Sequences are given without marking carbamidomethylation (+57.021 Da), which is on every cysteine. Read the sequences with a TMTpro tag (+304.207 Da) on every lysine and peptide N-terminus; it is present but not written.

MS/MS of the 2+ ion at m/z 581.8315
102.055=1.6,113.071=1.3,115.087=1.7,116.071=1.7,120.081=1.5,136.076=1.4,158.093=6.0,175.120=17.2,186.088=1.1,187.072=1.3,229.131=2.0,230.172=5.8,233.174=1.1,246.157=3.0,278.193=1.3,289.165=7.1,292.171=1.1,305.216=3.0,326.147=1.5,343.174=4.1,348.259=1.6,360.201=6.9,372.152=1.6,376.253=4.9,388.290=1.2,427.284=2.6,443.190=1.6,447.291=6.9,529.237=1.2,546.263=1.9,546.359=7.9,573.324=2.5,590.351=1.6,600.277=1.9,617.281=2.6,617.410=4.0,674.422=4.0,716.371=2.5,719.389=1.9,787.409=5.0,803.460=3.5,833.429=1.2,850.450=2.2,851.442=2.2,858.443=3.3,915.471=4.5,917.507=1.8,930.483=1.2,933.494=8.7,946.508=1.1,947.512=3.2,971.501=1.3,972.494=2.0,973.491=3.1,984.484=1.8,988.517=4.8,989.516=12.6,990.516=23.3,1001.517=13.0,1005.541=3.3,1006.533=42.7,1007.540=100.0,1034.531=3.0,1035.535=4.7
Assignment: AAVAGENAR, 99%
PTMs: only the fixed ones
Molecular formula: C42[13C]7H84N14[15N]2O16
Monoisotopic mass: 1161.6427 Da
Share of listed intensity explained: 24%
Bond coverage: 8 of 8
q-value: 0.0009
Protein match: RNA-binding Raly-like protein (Ralyl, Q8BTF8)
Measured neutral mass: 1161.648 Da
Residues whose order the peaks leave open: none
Explained peaks:
* 102.055 = imm(E)
* 158.093 = y1-NH3
* 175.120 = y1
* 229.131 = y2-NH3
* 246.157 = y2
* 305.216 = cleaved tag
* 343.174 = y3-NH3
* 348.259 = a1
* 360.201 = y3
* 372.152 = internal AGEN
* 376.253 = b1
* 447.291 = b2
* 529.237 = y5-NH3
* 546.263 = y5
* 546.359 = b3
* 573.324 = prec-NH3^2+
* 600.277 = y6-NH3
* 674.422 = b5
* 716.371 = y7
* 787.409 = y8
* 803.460 = b6
* 917.507 = b7

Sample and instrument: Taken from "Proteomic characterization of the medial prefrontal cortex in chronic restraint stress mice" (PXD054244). The biological material was derived from Mus musculus. Conditions of this sample: material: medial prefrontal cortex. Cleavage enzyme: trypsin. Acquired on Orbitrap Fusion Lumos.